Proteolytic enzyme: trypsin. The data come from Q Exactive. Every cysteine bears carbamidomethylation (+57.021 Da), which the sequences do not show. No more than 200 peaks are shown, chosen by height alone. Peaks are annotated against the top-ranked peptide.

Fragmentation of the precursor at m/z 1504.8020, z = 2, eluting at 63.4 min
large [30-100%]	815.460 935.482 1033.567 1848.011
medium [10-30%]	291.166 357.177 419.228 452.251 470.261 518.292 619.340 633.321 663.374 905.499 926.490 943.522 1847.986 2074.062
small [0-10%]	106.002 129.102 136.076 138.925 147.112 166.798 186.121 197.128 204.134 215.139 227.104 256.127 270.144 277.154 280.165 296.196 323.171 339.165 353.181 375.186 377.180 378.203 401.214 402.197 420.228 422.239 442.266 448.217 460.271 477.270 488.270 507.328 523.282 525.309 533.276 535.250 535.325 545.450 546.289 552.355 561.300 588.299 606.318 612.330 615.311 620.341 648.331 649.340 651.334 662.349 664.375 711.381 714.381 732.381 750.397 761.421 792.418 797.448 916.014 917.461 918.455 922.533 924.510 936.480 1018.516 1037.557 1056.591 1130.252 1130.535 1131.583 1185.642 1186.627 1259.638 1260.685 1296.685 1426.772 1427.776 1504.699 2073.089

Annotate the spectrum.
147.112 y1 +K
204.134 y2 +G
291.166 y3 +S
419.228 y4 +Q
518.292 y5 +V
619.340 y6 +T
815.460 y8 +PV
943.522 y9 +Q
1056.591 y10 +L
1185.642 y11 +E
1426.772 y13 +LQ
1848.011 y17
924.510 y17²⁺
1037.557 y19²⁺ +PE
375.186 b4
488.270 b5 +L
651.334 b6 +Y
750.397 b7 +V
935.482 b9 +NA
129.102 y1-H2O
186.121 y2-H2O
401.214 y4-H2O
402.197 y4-NH3
797.448 y8-H2O
926.490 y9-NH3
1296.685 y12-NH3
256.127 b3-H2O
357.177 b4-H2O
470.261 b5-H2O
633.321 b6-H2O
732.381 b7-H2O
917.461 b9-H2O
197.128 internal PV
215.139 internal TL
227.104 internal PE
277.154 internal LY
323.171 internal PPQ
377.180 internal YVN
378.203 internal TLY
422.239 internal PPQV
448.217 internal YVNA
477.270 internal VTLY
535.325 internal PPQVL
612.330 internal PVTVQS
648.331 internal PEPPQV
136.076 immonium Y
420.228 y4+i
620.341 y6+i
649.340 internal PEPPQV+i
936.480 b9+i
1427.776 y13+i

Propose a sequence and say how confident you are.
SSVTLYVNAPEPPQVLQELQPVTVQSGK
Est. probability: 0.99